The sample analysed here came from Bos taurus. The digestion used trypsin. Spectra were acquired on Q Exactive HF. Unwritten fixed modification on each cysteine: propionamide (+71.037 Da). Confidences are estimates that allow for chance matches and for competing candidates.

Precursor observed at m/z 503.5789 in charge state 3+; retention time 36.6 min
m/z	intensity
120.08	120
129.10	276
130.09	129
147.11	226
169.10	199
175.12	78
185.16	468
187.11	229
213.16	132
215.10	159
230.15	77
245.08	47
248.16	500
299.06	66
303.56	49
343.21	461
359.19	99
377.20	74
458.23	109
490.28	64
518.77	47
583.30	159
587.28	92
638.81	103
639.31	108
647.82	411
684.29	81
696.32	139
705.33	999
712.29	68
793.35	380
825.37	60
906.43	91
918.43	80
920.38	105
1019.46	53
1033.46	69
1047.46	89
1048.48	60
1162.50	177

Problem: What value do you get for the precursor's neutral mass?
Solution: Result 1507.715 Da; calc: (m/z − 1.00728) × 3.

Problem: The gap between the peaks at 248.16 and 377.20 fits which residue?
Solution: The gap comes to 129.04. The residue that fits is glutamate (E), residue mass 129.04.

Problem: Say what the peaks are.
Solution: imm. F = 120.08 | y1-H2O = 129.10 | y1-NH3 = 130.09 | y1 = 147.11 | a2 = 187.11 | b2 = 215.10 | y2-H2O = 230.15 | internal-DE = 245.08 | y2 = 248.16 | y3-H2O = 359.19 | y3 = 377.20 | y4 = 490.28 | y8 2+ = 518.77 | y9 2+ = 583.30 | y10-H2O 2+ = 638.81 | y10-NH3 2+ = 639.31 | y10 2+ = 647.82 | y11-H2O 2+ = 696.32 | y11 2+ = 705.33

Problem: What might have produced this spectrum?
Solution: VDEERENFLETK
Conf.: 99%

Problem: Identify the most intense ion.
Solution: m/z 705.33 corresponds to y11 2+, i.e. the last 11 residues (DEERENFLETK), charge 2+.